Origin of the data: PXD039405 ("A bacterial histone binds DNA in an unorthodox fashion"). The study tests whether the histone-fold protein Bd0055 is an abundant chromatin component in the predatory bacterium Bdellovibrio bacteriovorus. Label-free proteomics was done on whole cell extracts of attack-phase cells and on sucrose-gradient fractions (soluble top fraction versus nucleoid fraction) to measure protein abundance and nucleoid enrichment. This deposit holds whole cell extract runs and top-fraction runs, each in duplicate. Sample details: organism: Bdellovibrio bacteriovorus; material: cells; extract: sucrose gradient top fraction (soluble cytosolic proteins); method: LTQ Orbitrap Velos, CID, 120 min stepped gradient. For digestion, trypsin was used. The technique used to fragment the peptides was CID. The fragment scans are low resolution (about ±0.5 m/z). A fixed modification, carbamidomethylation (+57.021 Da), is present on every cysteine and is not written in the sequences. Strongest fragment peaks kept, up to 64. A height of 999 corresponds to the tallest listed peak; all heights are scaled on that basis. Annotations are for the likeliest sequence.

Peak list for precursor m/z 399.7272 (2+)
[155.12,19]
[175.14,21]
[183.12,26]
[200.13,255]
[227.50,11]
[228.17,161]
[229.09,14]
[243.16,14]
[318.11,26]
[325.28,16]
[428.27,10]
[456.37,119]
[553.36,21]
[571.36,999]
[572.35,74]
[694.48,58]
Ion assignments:
175.14 → y1 +R
456.37 → y4 +IPA
571.36 → y5 +D
228.17 → b2 +NI
200.13 → a2
572.35 → y5 13C
Proposed peptide: NIDIPAR, likely / NIDLPAR, unlikely
These differ only by I and L, which have the same mass.
Observed mass: 797.440 Da